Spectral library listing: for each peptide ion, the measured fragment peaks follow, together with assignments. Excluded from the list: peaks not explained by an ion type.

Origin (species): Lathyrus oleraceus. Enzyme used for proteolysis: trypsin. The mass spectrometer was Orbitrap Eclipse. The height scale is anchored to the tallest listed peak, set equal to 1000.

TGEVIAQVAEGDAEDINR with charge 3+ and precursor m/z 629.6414
ion 159.076: 166 b2
ion 173.092: 125 internal-AE-CO
ion 175.119: 240 y1
ion 187.072: 90 internal-GE
ion 200.104: 152 internal-AQ
ion 201.087: 188 internal-AE
ion 286.139: 131 internal-GEV
ion 288.120: 355 b3
ion 289.161: 159 y2
ion 299.171: 85 internal-AQV
ion 313.187: 99 internal-IAQ
ion 359.191: 85 a4
ion 369.178: 132 b4-H2O
ion 373.139: 89 internal-AEGD
ion 387.189: 308 b4
ion 402.247: 277 y3
ion 482.263: 100 b5-H2O
ion 500.272: 154 b5
ion 517.275: 473 y4
ion 571.310: 198 b6
ion 646.318: 466 y5
ion 681.352: 124 b7-H2O
ion 699.370: 431 b7
ion 717.354: 537 y6
ion 798.436: 202 b8
ion 832.386: 243 y7
ion 889.404: 1000 y8
ion 1000.436: 153 y9-H2O
ion 1018.446: 564 y9
ion 1089.484: 416 y10
Reliability: firm

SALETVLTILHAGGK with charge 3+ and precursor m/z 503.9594
ion 102.055: 88 imm(E)
ion 110.071: 117 imm(H)
ion 129.102: 310 y1-H2O
ion 131.081: 667 y3²⁺
ion 147.113: 186 y1
ion 159.076: 351 b2
ion 173.128: 424 internal-TV-CO
ion 187.143: 165 internal-LT-CO
ion 197.129: 157 internal-LT-H2O
ion 201.123: 279 internal-TV
ion 209.102: 87 internal-HA
ion 215.139: 298 internal-LT
ion 243.134: 212 internal-LE
ion 261.156: 155 y3
ion 272.161: 112 b3
ion 326.169: 147 internal-LET-H2O
ion 332.193: 164 y4
ion 344.179: 140 internal-LET
ion 398.736: 109 y8²⁺
ion 455.278: 249 y9²⁺
ion 469.253: 326 y5
ion 555.339: 260 y11²⁺
ion 582.336: 420 y6
ion 695.420: 382 y7
ion 796.469: 1000 y8
ion 909.552: 662 y9
Reliability: firm

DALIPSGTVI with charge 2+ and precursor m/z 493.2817
ion 86.096: 1000 imm(L/I)
ion 132.102: 430 y1
ion 157.097: 33 internal-PS-CO
ion 159.076: 380 a2
ion 173.129: 31 internal-TV-CO
ion 185.092: 81 internal-PS
ion 187.072: 408 b2
ion 201.124: 23 internal-TV
ion 224.103: 96 internal-PSG-H2O
ion 231.171: 135 y2
ion 242.114: 112 internal-PSG
ion 272.161: 111 a3
ion 300.156: 911 b3
ion 343.162: 366 internal-PSGT
ion 345.179: 26 internal-SGTV
ion 385.246: 38 a4
ion 413.240: 129 b4
ion 442.230: 263 internal-PSGTV
ion 555.314: 128 y6-H2O
ion 573.324: 422 y6
ion 668.398: 24 y7-H2O
ion 686.409: 60 y7
ion 727.398: 28 a8
ion 737.383: 40 b8-H2O
ion 755.391: 64 b8
Reliability: firm

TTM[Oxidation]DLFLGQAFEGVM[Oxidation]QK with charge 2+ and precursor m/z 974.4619
ion 120.081: 92 imm(F)
ion 130.086: 69 y1-NH3
ion 258.145: 95 y2-NH3
ion 275.175: 84 y2
ion 358.210: 95 y3-CH4SO
ion 364.118: 183 internal-TM[Oxidation]D
ion 376.155: 287 internal-M[Oxidation]DL
ion 422.207: 396 y3
ion 447.156: 182 b4-H2O
ion 465.165: 456 b4
ion 514.298: 176 y5-CH4SO
ion 521.279: 83 y4
ion 560.243: 267 b5-H2O
ion 578.292: 399 y5
ion 707.335: 351 y6
ion 725.316: 177 b6
ion 790.409: 149 y7-CH4SO
ion 854.410: 302 y7
ion 925.444: 292 y8
ion 926.442: 308 y8+i
ion 1036.479: 140 y9-NH3
ion 1046.528: 501 y10-CH4SO
ion 1047.532: 580 y10-CH4SO+i
ion 1053.510: 97 y9
ion 1093.509: 101 y10-NH3
ion 1094.509: 126 b10
ion 1110.527: 955 y10
ion 1111.531: 1000 y10+i
ion 1159.613: 171 y11-CH4SO
ion 1223.617: 388 y11
ion 1370.676: 267 y12
Reliability: firm